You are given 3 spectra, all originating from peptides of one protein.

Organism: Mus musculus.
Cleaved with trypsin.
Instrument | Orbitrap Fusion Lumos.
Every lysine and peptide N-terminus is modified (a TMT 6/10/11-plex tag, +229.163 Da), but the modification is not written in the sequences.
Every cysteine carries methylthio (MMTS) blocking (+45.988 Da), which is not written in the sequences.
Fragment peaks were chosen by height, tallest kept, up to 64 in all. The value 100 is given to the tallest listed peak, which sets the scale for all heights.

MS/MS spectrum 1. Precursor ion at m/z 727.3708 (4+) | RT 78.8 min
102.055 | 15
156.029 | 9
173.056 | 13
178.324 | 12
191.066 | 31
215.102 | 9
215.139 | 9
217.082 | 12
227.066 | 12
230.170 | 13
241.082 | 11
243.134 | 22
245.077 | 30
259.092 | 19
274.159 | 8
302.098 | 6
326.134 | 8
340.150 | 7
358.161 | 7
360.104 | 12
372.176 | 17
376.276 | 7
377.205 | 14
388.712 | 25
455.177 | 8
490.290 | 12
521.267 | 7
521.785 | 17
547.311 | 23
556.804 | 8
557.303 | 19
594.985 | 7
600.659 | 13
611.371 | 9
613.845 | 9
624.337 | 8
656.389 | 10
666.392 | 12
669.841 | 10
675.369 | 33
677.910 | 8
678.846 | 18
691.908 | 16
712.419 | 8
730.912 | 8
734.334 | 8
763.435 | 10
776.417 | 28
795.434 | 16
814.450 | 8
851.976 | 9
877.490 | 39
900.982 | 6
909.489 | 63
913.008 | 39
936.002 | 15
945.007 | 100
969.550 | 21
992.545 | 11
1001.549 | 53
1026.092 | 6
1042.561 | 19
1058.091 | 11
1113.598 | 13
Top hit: M[+15.9949]LGQTPTKEELDAIIEEVDEDG
Confidence: 0.99
Fragment assignments:
102.055 | 15 (immonium E)
156.029 | 9 (?)
173.056 | 13 (y2-H2O)
178.324 | 12 (?)
191.066 | 31 (y2)
215.102 | 9 (int(VD))
215.139 | 9 (int(EL-CO))
217.082 | 12 (int(DE-CO))
227.066 | 12 (int(DE-H2O))
230.170 | 13 (cleaved tag)
241.082 | 11 (int(EE-H2O))
243.134 | 22 (int(EL))
245.077 | 30 (int(DE))
259.092 | 19 (int(EE))
274.159 | 8 (?)
302.098 | 6 (y3-H2O)
326.134 | 8 (?)
340.150 | 7 (int(ELD-H2O))
358.161 | 7 (int(ELD))
360.104 | 12 (int(DED))
372.176 | 17 (int(EEL))
376.276 | 7 (?)
377.205 | 14 (b1)
388.712 | 25 (?)
455.177 | 8 (?)
490.290 | 12 (b2)
521.267 | 7 (?)
521.785 | 17 (?)
547.311 | 23 (b3)
556.804 | 8 (?)
557.303 | 19 (?)
594.985 | 7 (?)
600.659 | 13 (?)
611.371 | 9 (b4-CH4SO)
613.845 | 9 (?)
624.337 | 8 (?)
656.389 | 10 (?)
666.392 | 12 (b8++)
669.841 | 10 (?)
675.369 | 33 (b4)
677.910 | 8 (?)
678.846 | 18 (?)
691.908 | 16 (?)
712.419 | 8 (b5-CH4SO)
730.912 | 8 (b9++)
734.334 | 8 (?)
763.435 | 10 (?)
776.417 | 28 (b5)
795.434 | 16 (b10++)
814.450 | 8 (int(PTKEE))
851.976 | 9 (b11++)
877.490 | 39 (?)
900.982 | 6 (b12-NH3++)
909.489 | 63 (b12++)
913.008 | 39 (?)
936.002 | 15 (b13-H2O++)
945.007 | 100 (b13++)
969.550 | 21 (?)
992.545 | 11 (b14-H2O++)
1001.549 | 53 (b14++)
1026.092 | 6 (?)
1042.561 | 19 (?)
1058.091 | 11 (b15++)
1113.598 | 13 (b16-H2O++)

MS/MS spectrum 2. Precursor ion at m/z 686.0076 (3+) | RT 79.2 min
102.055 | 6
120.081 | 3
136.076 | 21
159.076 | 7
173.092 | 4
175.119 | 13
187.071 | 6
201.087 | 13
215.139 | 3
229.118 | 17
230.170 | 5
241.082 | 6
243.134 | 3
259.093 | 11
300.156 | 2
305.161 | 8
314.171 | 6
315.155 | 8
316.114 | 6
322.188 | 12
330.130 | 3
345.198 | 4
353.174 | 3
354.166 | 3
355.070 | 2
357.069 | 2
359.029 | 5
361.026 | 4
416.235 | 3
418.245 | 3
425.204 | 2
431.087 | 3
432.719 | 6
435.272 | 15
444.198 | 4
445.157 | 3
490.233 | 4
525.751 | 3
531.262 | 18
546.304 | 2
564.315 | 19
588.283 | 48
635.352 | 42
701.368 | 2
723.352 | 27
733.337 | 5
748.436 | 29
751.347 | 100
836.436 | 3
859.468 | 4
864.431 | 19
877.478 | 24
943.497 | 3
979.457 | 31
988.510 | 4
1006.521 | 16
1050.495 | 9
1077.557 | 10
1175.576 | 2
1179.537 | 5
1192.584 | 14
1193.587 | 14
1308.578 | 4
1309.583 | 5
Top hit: N[+0.9840]ADGYIDAEELAEIFR
Confidence: 0.99
Fragment assignments:
102.055 | 6 (immonium E)
120.081 | 3 (immonium F)
136.076 | 21 (immonium Y)
159.076 | 7 (int(AD-CO))
173.092 | 4 (int(AE-CO))
175.119 | 13 (y1)
187.071 | 6 (int(AD))
201.087 | 13 (int(AE))
215.139 | 3 (int(EL-CO))
229.118 | 17 (int(ID))
230.170 | 5 (cleaved tag)
241.082 | 6 (int(EE-H2O))
243.134 | 3 (int(EL))
259.093 | 11 (int(EE))
300.156 | 2 (int(IDA))
305.161 | 8 (y2-NH3)
314.171 | 6 (int(ELA))
315.155 | 8 (?)
316.114 | 6 (int(DAE))
322.188 | 12 (y2)
330.130 | 3 (int(AEE))
345.198 | 4 (b1)
353.174 | 3 (?)
354.166 | 3 (?)
355.070 | 2 (?)
357.069 | 2 (?)
359.029 | 5 (?)
361.026 | 4 (?)
416.235 | 3 (b2)
418.245 | 3 (y3-NH3)
425.204 | 2 (?)
431.087 | 3 (?)
432.719 | 6 (?)
435.272 | 15 (y3)
444.198 | 4 (?)
445.157 | 3 (int(DAEE))
490.233 | 4 (?)
525.751 | 3 (?)
531.262 | 18 (b3)
546.304 | 2 (y4-H2O)
564.315 | 19 (y4)
588.283 | 48 (b4)
635.352 | 42 (y5)
701.368 | 2 (?)
723.352 | 27 (a5)
733.337 | 5 (b5-H2O)
748.436 | 29 (y6)
751.347 | 100 (b5)
836.436 | 3 (a6)
859.468 | 4 (y7-H2O)
864.431 | 19 (b6)
877.478 | 24 (y7)
943.497 | 3 (?)
979.457 | 31 (b7)
988.510 | 4 (y8-H2O)
1006.521 | 16 (y8)
1050.495 | 9 (b8)
1077.557 | 10 (y9)
1175.576 | 2 (?)
1179.537 | 5 (b9)
1192.584 | 14 (y10)
1193.587 | 14 (y10 isotope)
1308.578 | 4 (b10)
1309.583 | 5 (b10 isotope)

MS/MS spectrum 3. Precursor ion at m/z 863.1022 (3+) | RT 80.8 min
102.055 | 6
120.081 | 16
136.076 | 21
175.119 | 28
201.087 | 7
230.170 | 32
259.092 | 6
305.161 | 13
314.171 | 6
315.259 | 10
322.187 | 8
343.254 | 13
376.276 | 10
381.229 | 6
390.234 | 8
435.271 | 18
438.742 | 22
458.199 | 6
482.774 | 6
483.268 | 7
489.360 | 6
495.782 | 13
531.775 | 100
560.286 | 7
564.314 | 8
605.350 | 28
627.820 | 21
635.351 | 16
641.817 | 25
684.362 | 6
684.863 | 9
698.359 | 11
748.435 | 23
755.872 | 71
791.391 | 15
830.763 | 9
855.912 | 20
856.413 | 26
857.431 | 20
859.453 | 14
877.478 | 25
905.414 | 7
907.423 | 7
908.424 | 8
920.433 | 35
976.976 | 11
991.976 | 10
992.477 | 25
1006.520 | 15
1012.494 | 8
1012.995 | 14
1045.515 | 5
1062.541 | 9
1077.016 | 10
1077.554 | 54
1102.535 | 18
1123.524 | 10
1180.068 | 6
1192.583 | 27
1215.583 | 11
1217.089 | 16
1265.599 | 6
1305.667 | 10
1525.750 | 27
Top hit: IFDRN[+0.9840]ADGYIDAEELAEIFR
Confidence: 0.99
Fragment assignments:
102.055 | 6 (immonium E)
120.081 | 16 (immonium F)
136.076 | 21 (immonium Y)
175.119 | 28 (y1)
201.087 | 7 (int(AE))
230.170 | 32 (cleaved tag)
259.092 | 6 (int(EE))
305.161 | 13 (y2-NH3)
314.171 | 6 (int(ELA))
315.259 | 10 (a1)
322.187 | 8 (y2)
343.254 | 13 (b1)
376.276 | 10 (?)
381.229 | 6 (b4++)
390.234 | 8 (?)
435.271 | 18 (y3)
438.742 | 22 (b5++)
458.199 | 6 (int(DRN[+0.9840]A))
482.774 | 6 (?)
483.268 | 7 (?)
489.360 | 6 (?)
495.782 | 13 (?)
531.775 | 100 (b7++)
560.286 | 7 (b8++)
564.314 | 8 (y4)
605.350 | 28 (b3)
627.820 | 21 (?)
635.351 | 16 (y5)
641.817 | 25 (b9++)
684.362 | 6 (?)
684.863 | 9 (?)
698.359 | 11 (b10++)
748.435 | 23 (y6)
755.872 | 71 (b11++)
791.391 | 15 (b12++)
830.763 | 9 (?)
855.912 | 20 (b13++)
856.413 | 26 (y15++)
857.431 | 20 (p-NH3+++)
859.453 | 14 (b5-NH3)
877.478 | 25 (y7)
905.414 | 7 (y16-NH3++)
907.423 | 7 (?)
908.424 | 8 (?)
920.433 | 35 (b14++)
976.976 | 11 (b15++)
991.976 | 10 (y17++)
992.477 | 25 (?)
1006.520 | 15 (y8)
1012.494 | 8 (b16++)
1012.995 | 14 (b16++ isotope)
1045.515 | 5 (b7-NH3)
1062.541 | 9 (b7)
1077.016 | 10 (b17++)
1077.554 | 54 (y9)
1102.535 | 18 (b8-NH3)
1123.524 | 10 (?)
1180.068 | 6 (?)
1192.583 | 27 (y10)
1215.583 | 11 (?)
1217.089 | 16 (?)
1265.599 | 6 (b9-NH3)
1305.667 | 10 (y11)
1525.750 | 27 (y13)

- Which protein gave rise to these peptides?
  Troponin C, skeletal muscle (Tnnc2, P20801).

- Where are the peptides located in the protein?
  MLGQTPTKEELDAIIEEVDEDG (46-67), IFDRNADGYIDAEELAEIFR (102-121), NADGYIDAEELAEIFR (106-121).

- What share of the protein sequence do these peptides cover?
  Coverage by residue: 42 of 160 (26%).